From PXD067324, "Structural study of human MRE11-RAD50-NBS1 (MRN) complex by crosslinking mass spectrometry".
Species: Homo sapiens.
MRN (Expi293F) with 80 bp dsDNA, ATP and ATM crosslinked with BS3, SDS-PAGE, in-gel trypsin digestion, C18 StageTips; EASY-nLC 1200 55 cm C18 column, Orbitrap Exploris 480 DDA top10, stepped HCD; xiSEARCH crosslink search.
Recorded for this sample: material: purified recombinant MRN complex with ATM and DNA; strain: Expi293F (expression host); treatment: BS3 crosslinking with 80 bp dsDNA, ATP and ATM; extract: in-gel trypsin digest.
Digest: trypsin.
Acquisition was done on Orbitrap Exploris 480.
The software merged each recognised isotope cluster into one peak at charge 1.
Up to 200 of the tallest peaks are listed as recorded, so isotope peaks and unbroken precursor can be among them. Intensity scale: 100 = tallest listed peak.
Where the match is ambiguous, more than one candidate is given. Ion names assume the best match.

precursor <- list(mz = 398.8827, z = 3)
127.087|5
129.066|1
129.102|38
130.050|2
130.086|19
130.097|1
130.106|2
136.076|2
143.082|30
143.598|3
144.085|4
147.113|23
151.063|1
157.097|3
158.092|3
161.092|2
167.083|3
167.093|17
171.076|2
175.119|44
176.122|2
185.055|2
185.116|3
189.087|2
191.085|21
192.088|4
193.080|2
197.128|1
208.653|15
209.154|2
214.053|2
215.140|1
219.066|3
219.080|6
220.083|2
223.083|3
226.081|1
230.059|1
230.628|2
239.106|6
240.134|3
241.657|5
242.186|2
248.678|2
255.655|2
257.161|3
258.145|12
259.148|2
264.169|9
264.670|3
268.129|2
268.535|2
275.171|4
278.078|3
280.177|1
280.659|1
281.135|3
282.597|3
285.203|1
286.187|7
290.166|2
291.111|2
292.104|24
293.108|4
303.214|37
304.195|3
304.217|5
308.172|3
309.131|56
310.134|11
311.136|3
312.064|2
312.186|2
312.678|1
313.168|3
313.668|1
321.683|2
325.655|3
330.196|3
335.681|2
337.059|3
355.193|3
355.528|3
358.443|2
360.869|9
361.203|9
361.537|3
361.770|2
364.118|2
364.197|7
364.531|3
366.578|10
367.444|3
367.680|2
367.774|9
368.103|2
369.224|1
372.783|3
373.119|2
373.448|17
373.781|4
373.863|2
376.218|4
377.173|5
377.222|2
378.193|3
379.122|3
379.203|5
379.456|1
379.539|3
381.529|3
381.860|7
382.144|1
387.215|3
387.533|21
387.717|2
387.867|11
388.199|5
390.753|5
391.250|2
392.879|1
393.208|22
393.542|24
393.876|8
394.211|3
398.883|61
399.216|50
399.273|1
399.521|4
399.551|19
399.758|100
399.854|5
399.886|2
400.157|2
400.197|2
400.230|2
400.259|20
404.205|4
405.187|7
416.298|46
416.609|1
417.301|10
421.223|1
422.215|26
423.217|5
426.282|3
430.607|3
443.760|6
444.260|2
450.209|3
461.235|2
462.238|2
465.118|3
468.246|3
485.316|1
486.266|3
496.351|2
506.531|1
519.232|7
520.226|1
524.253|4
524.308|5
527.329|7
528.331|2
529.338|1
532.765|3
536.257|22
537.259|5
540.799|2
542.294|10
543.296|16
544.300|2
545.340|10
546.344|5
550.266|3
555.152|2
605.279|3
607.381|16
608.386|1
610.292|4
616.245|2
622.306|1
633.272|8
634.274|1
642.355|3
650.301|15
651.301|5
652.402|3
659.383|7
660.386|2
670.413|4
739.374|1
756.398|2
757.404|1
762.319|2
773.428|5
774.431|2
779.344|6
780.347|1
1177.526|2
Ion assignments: 175.12 = y1, 303.21 = y2, 416.30 = y3, 208.65 = y3²⁺, 545.34 = y4, 659.38 = y5, 330.20 = y5²⁺, 773.43 = y6, 387.22 = y6²⁺, 443.76 = y7²⁺, 540.80 = y8²⁺, 360.87 = y8³⁺, 309.13 = b2, 422.22 = b3, 536.26 = b4, 650.30 = b5, 325.66 = b5²⁺, 779.34 = b6, 158.09 = y1-NH3, 285.20 = y2-H2O, 286.19 = y2-NH3, 143.60 = y2-NH3²⁺, 527.33 = y4-H2O, 264.17 = y4-H2O²⁺, 642.36 = y5-NH3, 321.68 = y5-NH3²⁺, 756.40 = y6-NH3, 292.10 = b2-NH3, 404.21 = b3-H2O, 405.19 = b3-NH3, 519.23 = b4-NH3, 633.27 = b5-NH3, 762.32 = b6-NH3, 281.14 = a2, 622.31 = a5, 392.88 = precursor-H2O³⁺, 393.21 = precursor-NH3³⁺, 398.88 = precursor³⁺, 242.19 = int(LK), 280.18 = int(H[+57.0215]I-CO), 308.17 = int(H[+57.0215]I), 176.12 = y1 13C, 209.15 = y3²⁺ 13C, 264.67 = y4-H2O²⁺ 13C, 293.11 = b2-NH3 13C, 304.22 = y2 13C, 310.13 = b2 13C, 311.14 = b2 13C2, 361.20 = y8³⁺ 13C, 361.54 = y8³⁺ 13C2, 387.72 = y6²⁺ 13C, 393.54 = precursor-NH3³⁺ 13C, 393.88 = precursor-NH3³⁺ 13C2, 394.21 = precursor-NH3³⁺ 13C3, 399.22 = precursor³⁺ 13C, 399.55 = precursor³⁺ 13C2, 399.89 = precursor³⁺ 13C3, 417.30 = y3 13C, 423.22 = b3 13C, 444.26 = y7²⁺ 13C, 528.33 = y4-H2O 13C, 529.34 = y4-H2O 13C2, 537.26 = b4 13C, 546.34 = y4 13C, 634.27 = b5-NH3 13C, 651.30 = b5 13C, 660.39 = y5 13C, 757.40 = y6-NH3 13C, 774.43 = y6 13C, 780.35 = b6 13C
Best match: NH[+57.0215]INNELKR
Match probability: 80%
Close rivals: [+57.0215]-NHINNELKR [5%]
Protein: DNA repair protein RAD50 (RAD50, Q92878)
Species: Homo sapiens